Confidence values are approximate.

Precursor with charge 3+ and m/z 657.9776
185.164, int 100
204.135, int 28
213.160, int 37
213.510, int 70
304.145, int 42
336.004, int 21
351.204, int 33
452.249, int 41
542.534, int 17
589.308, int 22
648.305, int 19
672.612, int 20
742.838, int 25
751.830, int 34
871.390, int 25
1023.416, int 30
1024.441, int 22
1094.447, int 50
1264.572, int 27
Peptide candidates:
1) VLEQHTK[Acetyl]AGGC[Carbamidomethyl]C[Carbamidomethyl]HTFGK: 0.99
Molecular formula: C83H130N26O26S2
Calculated mass: 1970.9091 Da
Precursor error: +0.9 ppm
Share of listed intensity explained: 68%
Bonds covered: 9 of 16
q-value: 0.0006
Source protein: All-trans-retinol 13,14-reductase (RETSAT, Q6NUM9)
Species: Homo sapiens
Neutral mass: 1970.911 Da
Termini: one end was not made by the enzyme
Peaks accounted for: a2 = 185.164 | y2 = 204.135 | b2 = 213.160 | y3 = 351.204 | y4 = 452.249 | y5 = 589.308 | y13-H2O^2 = 742.838 | y13^2 = 751.830 | y15-H2O^2 = 871.390 | y9 = 1023.416 | y10 = 1094.447 | y11 = 1264.572

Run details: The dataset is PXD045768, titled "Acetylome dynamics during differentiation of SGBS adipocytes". The sample is from Homo sapiens. Peptides were produced with trypsin as the protease. The data come from Q Exactive HF.